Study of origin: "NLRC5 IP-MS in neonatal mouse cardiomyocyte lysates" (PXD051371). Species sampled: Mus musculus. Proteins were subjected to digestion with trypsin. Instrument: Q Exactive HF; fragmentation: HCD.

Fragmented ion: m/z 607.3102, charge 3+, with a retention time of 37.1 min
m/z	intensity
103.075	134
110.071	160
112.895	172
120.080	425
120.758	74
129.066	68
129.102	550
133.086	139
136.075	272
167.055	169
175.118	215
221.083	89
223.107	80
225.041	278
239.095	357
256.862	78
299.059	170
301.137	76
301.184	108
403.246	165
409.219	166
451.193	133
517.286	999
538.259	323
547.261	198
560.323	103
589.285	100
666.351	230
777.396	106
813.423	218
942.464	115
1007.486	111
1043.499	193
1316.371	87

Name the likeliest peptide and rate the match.
RVFNPYTEFKEFSR
How sure: 99%

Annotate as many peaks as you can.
{"517.29": "b4", "120.08": "b2-17^2", "538.26": "y4", "136.08": "immonium Y", "666.35": "y5", "813.42": "y6", "175.12": "y1", "1043.50": "y8", "409.22": "y3", "403.25": "b3", "942.46": "y7", "1007.49": "b8", "777.40": "b6"}

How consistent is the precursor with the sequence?
Taking 607.3090 as the calculated m/z, the error equals +1.9 ppm.

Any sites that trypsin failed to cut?
The number of missed sites is 2: after R1 and K10.